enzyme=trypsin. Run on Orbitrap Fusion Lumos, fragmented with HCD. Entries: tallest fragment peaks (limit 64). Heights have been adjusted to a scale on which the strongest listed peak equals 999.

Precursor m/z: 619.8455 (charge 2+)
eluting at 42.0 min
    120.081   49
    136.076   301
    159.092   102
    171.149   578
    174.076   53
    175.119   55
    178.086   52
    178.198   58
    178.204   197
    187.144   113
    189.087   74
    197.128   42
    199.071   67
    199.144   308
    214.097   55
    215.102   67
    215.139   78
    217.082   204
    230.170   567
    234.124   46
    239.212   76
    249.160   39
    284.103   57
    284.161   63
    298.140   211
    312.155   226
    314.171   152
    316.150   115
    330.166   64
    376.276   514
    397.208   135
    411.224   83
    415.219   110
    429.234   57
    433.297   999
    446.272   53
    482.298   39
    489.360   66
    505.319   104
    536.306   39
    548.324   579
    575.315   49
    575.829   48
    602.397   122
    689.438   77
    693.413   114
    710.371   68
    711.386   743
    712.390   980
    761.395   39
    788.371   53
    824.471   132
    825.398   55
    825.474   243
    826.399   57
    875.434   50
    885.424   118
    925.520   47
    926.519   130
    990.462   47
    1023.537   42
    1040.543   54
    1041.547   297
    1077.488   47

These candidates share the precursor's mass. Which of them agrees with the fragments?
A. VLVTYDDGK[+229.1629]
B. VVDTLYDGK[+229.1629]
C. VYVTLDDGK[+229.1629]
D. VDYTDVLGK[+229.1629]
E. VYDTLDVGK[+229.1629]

B; VVDTLYDGK[+229.1629]. b and y ions matched: 4 for A, 10 for B, 3 for C, 3 for D and 2 for E.

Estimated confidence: 99%
Peaks accounted for:
136.076 → imm Y
171.149 → a2
187.144 → int TL-CO
189.087 → int DT-CO
197.128 → int TL-H2O
199.071 → int DT-H2O
199.144 → b2
215.102 → int VD
215.139 → int TL
217.082 → int DT
230.170 → cleaved tag
298.140 → int VDT-H2O
312.155 → int DTL-H2O
314.171 → b3
316.150 → int VDT
330.166 → int DTL
376.276 → y1
397.208 → b4-H2O
415.219 → b4
429.234 → int VDTL
433.297 → y2
548.324 → y3
711.386 → y4
824.471 → y5
925.520 → y6
1040.543 → y7